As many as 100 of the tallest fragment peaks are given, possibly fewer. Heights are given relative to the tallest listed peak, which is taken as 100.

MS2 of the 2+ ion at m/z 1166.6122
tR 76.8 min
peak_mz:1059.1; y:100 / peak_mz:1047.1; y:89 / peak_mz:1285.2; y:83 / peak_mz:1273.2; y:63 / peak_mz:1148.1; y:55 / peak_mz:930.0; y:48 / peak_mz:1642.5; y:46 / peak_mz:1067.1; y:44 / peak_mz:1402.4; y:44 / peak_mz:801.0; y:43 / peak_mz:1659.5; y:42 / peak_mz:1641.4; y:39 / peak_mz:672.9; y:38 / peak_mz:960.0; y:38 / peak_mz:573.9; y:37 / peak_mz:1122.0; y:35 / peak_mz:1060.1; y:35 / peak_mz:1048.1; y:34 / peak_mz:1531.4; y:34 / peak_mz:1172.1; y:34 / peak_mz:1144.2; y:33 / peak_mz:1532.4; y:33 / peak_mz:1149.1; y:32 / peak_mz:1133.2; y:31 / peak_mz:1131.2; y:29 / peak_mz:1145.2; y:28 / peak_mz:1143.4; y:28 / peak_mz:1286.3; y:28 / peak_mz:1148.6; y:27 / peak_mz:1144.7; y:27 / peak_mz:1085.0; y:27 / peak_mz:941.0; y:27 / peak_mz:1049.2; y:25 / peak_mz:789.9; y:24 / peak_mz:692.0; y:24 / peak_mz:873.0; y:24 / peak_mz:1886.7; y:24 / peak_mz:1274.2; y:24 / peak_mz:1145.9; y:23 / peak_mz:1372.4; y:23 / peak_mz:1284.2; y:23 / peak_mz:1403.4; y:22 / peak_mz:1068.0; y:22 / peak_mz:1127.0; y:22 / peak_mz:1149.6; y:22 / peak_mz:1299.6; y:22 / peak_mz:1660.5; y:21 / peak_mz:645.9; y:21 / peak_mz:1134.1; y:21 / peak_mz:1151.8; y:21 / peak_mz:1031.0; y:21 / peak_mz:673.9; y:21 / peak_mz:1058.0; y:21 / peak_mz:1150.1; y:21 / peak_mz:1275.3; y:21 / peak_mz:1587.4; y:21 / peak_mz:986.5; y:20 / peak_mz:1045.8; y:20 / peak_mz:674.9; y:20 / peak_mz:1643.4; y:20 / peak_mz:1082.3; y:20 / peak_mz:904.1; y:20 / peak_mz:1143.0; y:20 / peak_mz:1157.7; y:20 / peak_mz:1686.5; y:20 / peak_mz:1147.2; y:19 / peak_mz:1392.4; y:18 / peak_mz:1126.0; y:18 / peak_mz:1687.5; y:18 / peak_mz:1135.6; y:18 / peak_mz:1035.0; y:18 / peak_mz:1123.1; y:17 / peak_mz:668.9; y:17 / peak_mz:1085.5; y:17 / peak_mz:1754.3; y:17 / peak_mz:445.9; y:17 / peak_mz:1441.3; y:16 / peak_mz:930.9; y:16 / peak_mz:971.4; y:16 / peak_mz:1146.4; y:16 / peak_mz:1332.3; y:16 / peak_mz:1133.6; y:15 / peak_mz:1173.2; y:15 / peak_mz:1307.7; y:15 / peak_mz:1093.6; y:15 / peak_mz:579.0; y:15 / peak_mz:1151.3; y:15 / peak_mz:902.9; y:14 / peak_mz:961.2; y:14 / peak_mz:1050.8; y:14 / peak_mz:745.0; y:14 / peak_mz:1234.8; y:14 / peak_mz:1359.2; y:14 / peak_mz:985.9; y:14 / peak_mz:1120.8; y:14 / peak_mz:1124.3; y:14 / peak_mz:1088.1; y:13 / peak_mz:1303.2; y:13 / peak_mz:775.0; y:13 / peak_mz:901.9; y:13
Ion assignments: [(645.9, "y5"), (745.0, "y6"), (960.0, "y8"), (1047.1, "y9"), (1273.2, "y11"), (1402.4, "y12"), (1531.4, "y13"), (1659.5, "y14"), (445.9, "b2"), (573.9, "b3"), (672.9, "b4"), (801.0, "b5"), (930.0, "b6"), (1059.1, "b7"), (1172.1, "b8"), (1285.2, "b9"), (1372.4, "b10"), (1587.4, "b12"), (1686.5, "b13"), (1441.3, "b11-H2O"), (1144.2, "a8"), (673.9, "b4 M+1"), (930.9, "b6 M+1"), (961.2, "y8 M+1"), (1048.1, "y9 M+1"), (1060.1, "b7 M+1"), (1173.2, "b8 M+1"), (1274.2, "y11 M+1"), (1286.3, "b9 M+1"), (1403.4, "y12 M+1"), (1532.4, "y13 M+1"), (1660.5, "y14 M+1"), (1687.5, "b13 M+1")]
Call: [TMT6plex]-SEQVQEELLSSQVTQELR
Conf.: 0.99
Mods: a TMT 6/10/11-plex tag on the N-terminus; Theoretical neutral mass: 2331.2121 Da; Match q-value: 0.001; Protein match: Apolipoprotein E (APOE, P02649); Observed mass: 2331.210 Da

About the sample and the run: Source organism: Homo sapiens. Experimental condition: material: lens capsule; fraction: 17% acetonitrile elution step. Protease for the digest: trypsin. Note that the data were acquired on Orbitrap Fusion with CID fragmentation. Fragment m/z values are accurate only to about 0.5.